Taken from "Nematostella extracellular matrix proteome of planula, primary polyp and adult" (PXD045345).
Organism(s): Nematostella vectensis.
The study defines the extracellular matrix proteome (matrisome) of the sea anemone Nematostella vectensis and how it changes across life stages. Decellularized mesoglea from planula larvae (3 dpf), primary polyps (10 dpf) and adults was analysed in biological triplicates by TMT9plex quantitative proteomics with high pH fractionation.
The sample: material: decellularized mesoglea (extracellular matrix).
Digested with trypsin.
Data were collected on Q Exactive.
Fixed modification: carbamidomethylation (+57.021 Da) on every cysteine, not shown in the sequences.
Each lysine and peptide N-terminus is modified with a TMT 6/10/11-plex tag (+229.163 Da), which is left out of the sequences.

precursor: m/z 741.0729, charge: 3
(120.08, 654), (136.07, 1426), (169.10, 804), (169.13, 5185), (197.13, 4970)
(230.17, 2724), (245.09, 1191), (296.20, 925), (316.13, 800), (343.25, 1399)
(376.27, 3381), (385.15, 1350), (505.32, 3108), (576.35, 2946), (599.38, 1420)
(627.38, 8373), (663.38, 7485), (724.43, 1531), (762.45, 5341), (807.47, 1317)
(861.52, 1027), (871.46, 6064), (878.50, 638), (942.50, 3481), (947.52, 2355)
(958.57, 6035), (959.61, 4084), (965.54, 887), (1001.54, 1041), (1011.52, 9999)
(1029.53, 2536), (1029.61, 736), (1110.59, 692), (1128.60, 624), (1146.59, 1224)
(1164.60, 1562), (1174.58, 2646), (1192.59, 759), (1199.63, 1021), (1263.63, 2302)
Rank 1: IHFPM(ox)ASYAPVVSAEK - confident
Modified residues: oxidation on M5
Calculated mass: 2220.2019 Da
Share of listed intensity explained: 91%
Backbone bonds with an ion: 14 of 15
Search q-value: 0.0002
Stretches of unproven order: H2-F3
Peak assignments:
- 376.27: y1
- 505.32: y2
- 576.35: y3
- 663.38: y4
- 762.45: y5
- 861.52: y6
- 958.57: y7
- 1029.61: y8
- 343.25: b1
- 627.38: b3
- 724.43: b4
- 871.46: b5
- 942.50: b6
- 1029.53: b7
- 1192.59: b8
- 1263.63: b9
- 807.47: b5-CH4SO
- 878.50: b6-CH4SO
- 965.54: b7-CH4SO
- 1011.52: b7-H2O
- 1128.60: b8-CH4SO
- 1174.58: b8-H2O
- 1199.63: b9-CH4SO
- 599.38: a3
- 1001.54: a7
- 1164.60: a8
- 169.10: int(AP)
- 169.13: int(PV-CO)
- 197.13: int(PV)
- 245.09: int(PM(ox))
- 296.20: int(PVV)
- 316.13: int(PM(ox)A)
- 120.08: F immonium
- 136.07: Y immonium
- 230.17: tag ion